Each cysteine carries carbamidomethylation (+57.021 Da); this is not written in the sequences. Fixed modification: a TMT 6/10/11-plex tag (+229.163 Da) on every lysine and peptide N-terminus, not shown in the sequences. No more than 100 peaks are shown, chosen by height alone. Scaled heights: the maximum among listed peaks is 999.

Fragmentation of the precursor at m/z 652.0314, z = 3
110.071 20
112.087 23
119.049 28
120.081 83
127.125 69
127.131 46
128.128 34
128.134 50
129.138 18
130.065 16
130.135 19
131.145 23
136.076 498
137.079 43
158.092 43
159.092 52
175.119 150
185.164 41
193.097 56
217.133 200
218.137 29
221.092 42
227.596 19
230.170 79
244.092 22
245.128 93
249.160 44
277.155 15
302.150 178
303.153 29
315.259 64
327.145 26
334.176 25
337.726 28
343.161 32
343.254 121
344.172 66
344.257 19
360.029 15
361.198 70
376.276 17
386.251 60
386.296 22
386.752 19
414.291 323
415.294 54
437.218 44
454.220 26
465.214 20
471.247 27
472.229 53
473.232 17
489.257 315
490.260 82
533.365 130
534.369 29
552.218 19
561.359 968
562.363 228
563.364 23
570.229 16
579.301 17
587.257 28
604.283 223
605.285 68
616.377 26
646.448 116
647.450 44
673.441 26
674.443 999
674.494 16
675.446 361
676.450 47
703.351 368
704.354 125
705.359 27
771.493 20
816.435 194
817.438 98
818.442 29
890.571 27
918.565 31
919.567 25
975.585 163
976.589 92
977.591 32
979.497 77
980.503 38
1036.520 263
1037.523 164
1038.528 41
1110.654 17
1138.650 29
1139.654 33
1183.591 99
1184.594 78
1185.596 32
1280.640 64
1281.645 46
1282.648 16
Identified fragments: [(674.443, "b4"), (561.359, "b3"), (136.076, "imm(Y)"), (703.351, "y5"), (675.446, "b4 13C"), (414.291, "b2"), (489.257, "y3"), (1036.520, "y8"), (562.363, "b3 13C"), (604.283, "y4"), (217.133, "internal PF-CO"), (816.435, "y6"), (302.150, "internal PFG"), (1037.523, "y8 13C"), (975.585, "b7"), (175.119, "y1"), (533.365, "a3"), (704.354, "y5 13C"), (343.254, "b1"), (646.448, "a4"), (1183.591, "y9"), (817.438, "y6 13C"), (245.128, "internal PF"), (976.589, "b7 13C"), (120.081, "imm(F)"), (490.260, "y3 13C"), (230.170, "tag ion"), (1184.594, "y9 13C"), (979.497, "y7"), (361.198, "y2"), (127.125, "reporter ion"), (605.285, "y4 13C"), (344.172, "y2-NH3"), (315.259, "a1"), (1280.640, "y10"), (193.097, "internal GY-CO"), (415.294, "b2 13C"), (472.229, "y3-NH3"), (159.092, "imm(W)"), (128.134, "reporter ion"), (676.450, "b4 13C2"), (1281.645, "y10 13C"), (127.131, "reporter ion"), (249.160, "internal YL-CO"), (647.450, "a4 13C"), (137.079, "imm(Y) 13C"), (158.092, "y1-NH3"), (221.092, "internal GY"), (1038.528, "y8 13C2"), (980.503, "y7 13C"), (128.128, "reporter ion"), (1139.654, "b8 13C"), (1185.596, "y9 13C2"), (977.591, "b7 13C2"), (343.161, "internal VDQ"), (918.565, "b6"), (218.137, "internal PF-CO 13C"), (303.153, "internal PFG 13C"), (818.442, "y6 13C2"), (534.369, "a3 13C"), (1138.650, "b8"), (587.257, "y4-NH3"), (471.247, "y3-H2O"), (705.359, "y5 13C2"), (890.571, "a6"), (919.567, "b6 13C"), (334.176, "internal GYL"), (112.087, "imm(R-NH3)"), (131.145, "reporter ion"), (563.364, "b3 13C2"), (386.296, "a2"), (244.092, "internal DQ"), (465.214, "internal PFGY"), (771.493, "b5"), (130.135, "reporter ion"), (344.257, "b1 13C"), (129.138, "reporter ion"), (1110.654, "a8"), (473.232, "y3-NH3 13C"), (1282.648, "y10 13C2"), (277.155, "internal YL")]
Best hit: IAFLPFGYLVDQWR (very high)
Modifications: only the fixed ones
Molecular formula: C94[13C]4H141N20[15N]O21
Calculated mass: 1953.0715 Da
Mass error: +0.4 ppm
Backbone bonds with an ion: 13 of 13
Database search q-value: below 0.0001
Protein's organism: Mus musculus

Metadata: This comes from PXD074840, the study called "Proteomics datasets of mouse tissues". The origin of the sample is Mus musculus. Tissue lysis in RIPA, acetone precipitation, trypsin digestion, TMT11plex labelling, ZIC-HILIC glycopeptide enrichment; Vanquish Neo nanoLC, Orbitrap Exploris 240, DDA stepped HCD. Conditions of this sample: strain: C57BL/6N; sex: male and female mixed in TMT set. Enzyme used for proteolysis: trypsin. Instrument: Orbitrap Exploris 240 (fragmentation by HCD).